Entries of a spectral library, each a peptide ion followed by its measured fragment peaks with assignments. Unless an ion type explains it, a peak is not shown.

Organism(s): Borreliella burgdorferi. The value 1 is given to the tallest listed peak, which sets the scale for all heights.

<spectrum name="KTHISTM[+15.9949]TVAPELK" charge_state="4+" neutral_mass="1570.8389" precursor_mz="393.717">
<mz>668.37 650.36 557.33 539.32 486.29 480.29 458.73 449.73 411.23 408.21 399.20 389.24 371.23 367.21 350.18 340.19 334.69 325.69 298.14 280.13 260.20 243.65 242.19 147.11 130.09 129.10 110.07 102.06</mz>
<int>0.09 0.08 0.80 0.11 1.00 0.11 0.10 0.21 0.09 0.17 0.09 0.13 0.22 0.24 0.09 0.23 0.22 0.16 0.34 0.08 0.65 0.25 0.10 0.44 0.24 0.61 0.20 0.08</int>
<annotation>"b_6" "b_6-H2O" "y_5" "y_5-H2O" "y_4" "b_4" "b_8++" "b_8-H2O++" "internal APEL" "b_7++" "b_7-H2O++" "y_3" "y_3-H2O" "b_3" "b_3-NH3" "internal PEL" "b_6++" "b_6-H2O++" "internal APE" "internal APE-H2O" "y_2" "y_4++" "y_2-H2O" "y_1" "y_1-NH3" "y_1-H2O" "imm H" "imm E"</annotation>
</spectrum>
Probability: 0.99